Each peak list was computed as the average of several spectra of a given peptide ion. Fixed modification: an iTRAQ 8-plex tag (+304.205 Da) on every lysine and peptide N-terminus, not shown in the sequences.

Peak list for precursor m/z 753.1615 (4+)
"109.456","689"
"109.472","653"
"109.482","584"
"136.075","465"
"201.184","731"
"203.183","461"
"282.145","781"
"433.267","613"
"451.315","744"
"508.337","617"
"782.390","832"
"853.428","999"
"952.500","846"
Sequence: QYADAVIEVLPTTLIPDDNEGK - fairly high, 90%
Formula: C120[13C]14H217N31[15N]2O44
Theoretical neutral mass: 3008.6168 Da
Cleavages seen: 6 of 21
Protein's organism: Arabidopsis thaliana
Order not shown by the fragments: Y2-D4, I7-E20
Peaks accounted for: y1 (451.32), y2 (508.34), b1 (433.27), b4 (782.39), b5 (853.43), b6 (952.50), immonium Y (136.08)

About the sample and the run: Organism of origin: Arabidopsis thaliana. Fragmentation was done with HCD.